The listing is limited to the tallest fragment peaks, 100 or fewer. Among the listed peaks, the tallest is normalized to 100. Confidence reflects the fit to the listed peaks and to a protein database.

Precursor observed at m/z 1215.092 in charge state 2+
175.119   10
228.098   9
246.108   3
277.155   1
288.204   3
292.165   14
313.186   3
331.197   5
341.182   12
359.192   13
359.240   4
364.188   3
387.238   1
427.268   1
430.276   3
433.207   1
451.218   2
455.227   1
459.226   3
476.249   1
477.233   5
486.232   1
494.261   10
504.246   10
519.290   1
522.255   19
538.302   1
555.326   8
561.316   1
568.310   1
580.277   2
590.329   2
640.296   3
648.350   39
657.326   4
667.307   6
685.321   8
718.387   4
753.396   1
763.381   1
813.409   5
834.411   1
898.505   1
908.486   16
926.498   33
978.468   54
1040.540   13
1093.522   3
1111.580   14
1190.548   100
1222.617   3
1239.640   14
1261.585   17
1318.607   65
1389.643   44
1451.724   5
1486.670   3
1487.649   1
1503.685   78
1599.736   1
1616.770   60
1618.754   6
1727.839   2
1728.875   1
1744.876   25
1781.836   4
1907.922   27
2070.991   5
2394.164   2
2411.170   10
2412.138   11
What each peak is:
175.12 → y1+ +R
288.20 → y2+ +L
359.24 → y3+ +A
430.28 → y4+ +A
561.32 → y5+ +M
648.35 → y6+ +S
763.38 → y7+ +D
834.41 → y8+ +A
978.47 → y10+ +GS
1190.55 → y12+ +PD
1261.59 → y13+ +A
1318.61 → y14+ +G
1389.64 → y15+ +A
1503.69 → y16+ +N
1616.77 → y17+ +L
1744.88 → y18+ +K
1907.92 → y19+ +Y
2070.99 → y20+ +Y
246.11 → b3+ +ASS
359.19 → b4+ +L
522.26 → b5+ +Y
685.32 → b6+ +Y
813.41 → b7+ +K
926.50 → b8+ +L
1040.54 → b9+ +N
1111.58 → b10+ +A
1239.64 → b12+ +GA
1451.72 → b14+ +PD
1781.84 → b18+
1486.67 → y16-NH3+
1599.74 → y17-NH3+
1727.84 → y18-NH3+
228.10 → b3-H2O+
341.18 → b4-H2O+
504.25 → b5-H2O+
667.31 → b6-H2O+
908.49 → b8-H2O+
1222.62 → b12-NH3+
331.20 → a4+
494.26 → a5+
657.33 → a6+
898.51 → a8+
277.16 → internal LY
292.17 → internal YK
364.19 → internal SLY
427.27 → internal KLNA
451.22 → internal SSLY
455.23 → internal YYK
519.29 → internal YKLN
568.31 → internal LYYK
Proposed sequence: ASSLYYKLNAGAPDGSADSMAALR
Certainty: 99%
Could also be: none
Modifications: none
Molecular formula: C104H165N29O36S
Calculated mass: 2428.1693 Da
Protein: Uncharacterized protein (NVIE_014250, A0A060HK41)
Taxon: Nitrososphaera viennensis
Precursor neutral mass: 2428.169 Da
Order not shown by the fragments: A1-S3, P13-D14, G15-S16

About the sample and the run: In terms of species, the sample is from Nitrososphaera viennensis EN76. Sample details: strain: EN76; material: cells; treatment: copper limitation (TETA chelator); time: 13 days; extract: TRIzol protein extract. Proteins were cut into peptides with trypsin. Mass spectrometer: Q Exactive Plus. Peaks come from MaxQuant's processed lists, in which most multiply charged fragments are given as 1+.